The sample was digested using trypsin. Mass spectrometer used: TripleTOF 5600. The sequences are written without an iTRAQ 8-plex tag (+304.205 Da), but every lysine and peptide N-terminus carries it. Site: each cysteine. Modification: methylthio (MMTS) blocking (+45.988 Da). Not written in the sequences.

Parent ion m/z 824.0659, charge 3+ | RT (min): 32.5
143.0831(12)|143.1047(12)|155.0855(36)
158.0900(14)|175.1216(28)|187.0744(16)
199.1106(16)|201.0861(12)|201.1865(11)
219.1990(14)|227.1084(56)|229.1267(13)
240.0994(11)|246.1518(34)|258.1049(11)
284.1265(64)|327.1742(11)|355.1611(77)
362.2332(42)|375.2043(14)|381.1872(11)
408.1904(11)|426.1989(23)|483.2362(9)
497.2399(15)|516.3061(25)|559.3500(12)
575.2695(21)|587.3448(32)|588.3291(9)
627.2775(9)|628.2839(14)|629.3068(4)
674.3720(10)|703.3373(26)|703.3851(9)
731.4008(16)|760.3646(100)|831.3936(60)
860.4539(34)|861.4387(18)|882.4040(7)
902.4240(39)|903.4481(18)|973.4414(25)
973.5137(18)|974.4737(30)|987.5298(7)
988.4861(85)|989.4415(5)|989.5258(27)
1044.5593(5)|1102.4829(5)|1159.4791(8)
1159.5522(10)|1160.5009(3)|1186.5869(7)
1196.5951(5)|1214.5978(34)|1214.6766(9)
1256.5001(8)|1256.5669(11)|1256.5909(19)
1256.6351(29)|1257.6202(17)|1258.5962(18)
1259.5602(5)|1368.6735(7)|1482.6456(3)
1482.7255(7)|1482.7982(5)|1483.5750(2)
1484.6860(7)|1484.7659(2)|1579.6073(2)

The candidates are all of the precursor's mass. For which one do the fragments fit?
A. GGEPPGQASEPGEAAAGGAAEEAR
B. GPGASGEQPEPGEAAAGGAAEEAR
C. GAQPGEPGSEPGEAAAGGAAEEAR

GPGASGEQPEPGEAAAGGAAEEAR, option B. Counting the matched b and y ions gives 13 for A, 19 for B and 13 for C.

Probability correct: 99%
Explained peaks:
143.0831: internal AA
158.0900: y1-NH3
175.1216: y1
201.0861: internal EA
229.1267: y2-NH3
246.1518: y2
284.1265: internal EPG
355.1611: internal EQP
362.2332: b1
375.2043: y3
426.1989: internal PGEAA
516.3061: b3
559.3500: a4
575.2695: y5
587.3448: b4
674.3720: b5
703.3373: y7
731.4008: b6
760.3646: y8
831.3936: y9
860.4539: b7
902.4240: y10
988.4861: b8
1159.5522: y13
1196.5951: b10-H2O
1214.5978: b10
1256.5909: y14
1368.6735: b12